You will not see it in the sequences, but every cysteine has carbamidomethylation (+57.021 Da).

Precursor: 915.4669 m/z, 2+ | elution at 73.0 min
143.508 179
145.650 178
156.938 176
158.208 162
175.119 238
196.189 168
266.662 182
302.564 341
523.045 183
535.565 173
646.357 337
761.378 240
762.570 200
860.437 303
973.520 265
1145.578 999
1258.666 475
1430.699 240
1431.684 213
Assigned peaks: y1 +R = 175.119 | y5 = 646.357 | y6 +D = 761.378 | y7 +V = 860.437 | y8 +L = 973.520 | y10 +GD = 1145.578 | y11 +L = 1258.666 | y13 +GD = 1430.699
Top hit: IATNGDLGDLVDQELTR
Chance of being right: 0.99
Theoretical neutral mass: 1828.9167 Da | Precursor error: +1.4 ppm | Share of listed intensity explained: 59% | Backbone bonds with an ion: 8 of 16 | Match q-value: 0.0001 | From protein: Cytoskeleton assembly control protein Sla2 (ASPBRDRAFT_61705, A0A1L9V320) | Position in protein: 802-818 | Order not shown by the fragments: I1-N4, G5-D6, G8-D9, Q13-T16

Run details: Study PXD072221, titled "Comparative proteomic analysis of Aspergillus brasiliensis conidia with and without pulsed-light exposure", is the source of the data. The origin of the sample is Aspergillus brasiliensis CBS 101740. The sample: strain: CBS 101740; material: conidia; treatment: pulsed light; dose: 1.24 J/cm2. For digestion, trypsin was used. Acquisition instrument: Q Exactive HF.